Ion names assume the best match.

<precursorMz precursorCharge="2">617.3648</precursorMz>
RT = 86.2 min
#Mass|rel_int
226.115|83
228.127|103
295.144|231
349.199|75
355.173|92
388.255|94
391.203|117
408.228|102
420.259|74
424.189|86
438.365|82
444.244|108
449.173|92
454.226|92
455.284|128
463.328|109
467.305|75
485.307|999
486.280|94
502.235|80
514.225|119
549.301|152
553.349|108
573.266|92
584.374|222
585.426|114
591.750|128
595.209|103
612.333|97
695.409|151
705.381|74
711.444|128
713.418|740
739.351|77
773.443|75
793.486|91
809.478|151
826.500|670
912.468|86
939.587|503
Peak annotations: 388.255 y3 +QLK, 485.307 y4 +P, 584.374 y5 +V, 713.418 y6 +E, 826.500 y7 +I, 939.587 y8 +L, 295.144 b2 +FF, 408.228 b3 +L, 695.409 y6-H2O, 809.478 y7-NH3, 454.226 int EVPQ, 455.284 int LIEV
Peptide: FFLIEVPQLK, confident
Mods: none | Formula: C62H96N12O14 | Calculated mass: 1232.7169 Da | Bonds covered: 6 of 9 | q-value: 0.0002 | Measured neutral mass: 1232.715 Da

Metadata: The protease here was trypsin. Acquired on timsTOF Pro.